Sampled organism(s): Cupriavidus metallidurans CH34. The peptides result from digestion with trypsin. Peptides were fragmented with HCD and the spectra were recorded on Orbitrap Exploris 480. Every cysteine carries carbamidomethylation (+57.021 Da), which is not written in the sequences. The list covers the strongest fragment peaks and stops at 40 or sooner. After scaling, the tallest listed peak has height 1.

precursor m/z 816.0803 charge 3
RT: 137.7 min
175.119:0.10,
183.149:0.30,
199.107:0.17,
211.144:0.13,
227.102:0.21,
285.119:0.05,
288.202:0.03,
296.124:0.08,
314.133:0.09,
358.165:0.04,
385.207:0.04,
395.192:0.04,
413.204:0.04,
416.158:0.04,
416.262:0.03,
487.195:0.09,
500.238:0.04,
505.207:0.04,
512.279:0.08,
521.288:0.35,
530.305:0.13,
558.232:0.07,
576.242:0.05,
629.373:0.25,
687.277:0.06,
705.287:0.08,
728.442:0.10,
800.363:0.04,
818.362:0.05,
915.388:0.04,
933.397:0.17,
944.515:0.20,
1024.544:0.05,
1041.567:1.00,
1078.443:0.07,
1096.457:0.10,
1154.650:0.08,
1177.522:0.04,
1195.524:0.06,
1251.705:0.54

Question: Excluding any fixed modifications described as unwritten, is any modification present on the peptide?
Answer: None.

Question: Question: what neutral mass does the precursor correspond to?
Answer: Applying (m/z − 1.00728) × 3 yields 2445.219 Da.

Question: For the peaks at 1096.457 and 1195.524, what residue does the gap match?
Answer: The residue matching the gap of 99.067 is valine (V), residue mass 99.068.

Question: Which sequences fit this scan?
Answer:
1. SGGTMAAELDYVPLPESVVNQIR - almost certain

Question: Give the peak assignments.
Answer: 175.119 y1+, 183.149 internal-PL-CO, 199.107 internal-PE-CO, 211.144 internal-PL, 227.102 internal-PE, 285.119 b4-H2O+, 288.202 y2+, 296.124 internal-PES-H2O, 314.133 internal-PES, 385.207 internal-AAEL, 413.204 internal-PESV, 416.158 b5-H2O+, 416.262 y3+, 487.195 b6-H2O+, 505.207 b6+, 512.279 y9-H2O++, 521.288 y9++, 530.305 y4+, 558.232 b7-H2O+, 576.242 b7+, 629.373 y5+, 687.277 b8-H2O+, 705.287 b8+, 728.442 y6+, 800.363 b9-H2O+, 915.388 b10-H2O+, 933.397 b10+, 944.515 y8+, 1024.544 y9-NH3+, 1041.567 y9+, 1078.443 b11-H2O+, 1096.457 b11+, 1154.650 y10+, 1177.522 b12-H2O+, 1195.524 b12+, 1251.705 y11+

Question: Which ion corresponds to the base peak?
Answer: Identity of m/z 1041.567: y9+ - the last 9 residues (PESVVNQIR), charge 1+.